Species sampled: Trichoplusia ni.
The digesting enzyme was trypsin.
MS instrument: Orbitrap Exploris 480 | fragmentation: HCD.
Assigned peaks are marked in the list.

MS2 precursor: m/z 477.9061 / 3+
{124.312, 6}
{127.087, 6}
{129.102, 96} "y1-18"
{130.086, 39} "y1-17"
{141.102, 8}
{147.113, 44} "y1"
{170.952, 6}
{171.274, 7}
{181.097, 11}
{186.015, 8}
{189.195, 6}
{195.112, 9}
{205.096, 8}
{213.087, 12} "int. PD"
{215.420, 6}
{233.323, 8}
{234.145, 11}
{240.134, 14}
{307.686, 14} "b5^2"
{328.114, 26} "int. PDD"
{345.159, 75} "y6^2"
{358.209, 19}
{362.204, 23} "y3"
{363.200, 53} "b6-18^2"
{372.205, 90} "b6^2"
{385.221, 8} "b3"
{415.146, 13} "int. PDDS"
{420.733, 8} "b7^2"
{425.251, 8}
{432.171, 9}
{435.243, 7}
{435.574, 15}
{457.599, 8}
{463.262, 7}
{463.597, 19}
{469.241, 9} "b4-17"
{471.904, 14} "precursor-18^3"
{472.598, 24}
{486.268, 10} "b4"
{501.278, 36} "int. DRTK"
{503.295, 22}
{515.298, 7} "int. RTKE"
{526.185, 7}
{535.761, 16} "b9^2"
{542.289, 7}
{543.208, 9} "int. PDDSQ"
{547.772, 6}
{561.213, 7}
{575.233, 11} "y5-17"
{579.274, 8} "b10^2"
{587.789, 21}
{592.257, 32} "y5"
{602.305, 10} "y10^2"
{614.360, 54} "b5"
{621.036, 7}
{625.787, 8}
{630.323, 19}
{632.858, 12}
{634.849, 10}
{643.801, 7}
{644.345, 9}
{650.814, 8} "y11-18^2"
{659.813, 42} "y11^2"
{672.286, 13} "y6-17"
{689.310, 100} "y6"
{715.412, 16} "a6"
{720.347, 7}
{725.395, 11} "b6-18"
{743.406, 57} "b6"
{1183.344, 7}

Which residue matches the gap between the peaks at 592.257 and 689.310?
The difference is 97.053, which corresponds to proline (P), residue mass 97.053.

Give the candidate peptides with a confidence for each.
IDRTKEPDDSQK (0.99)

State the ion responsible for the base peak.
The peak at m/z 689.310 comes from y6, that is, the last 6 residues (PDDSQK), charge 1+.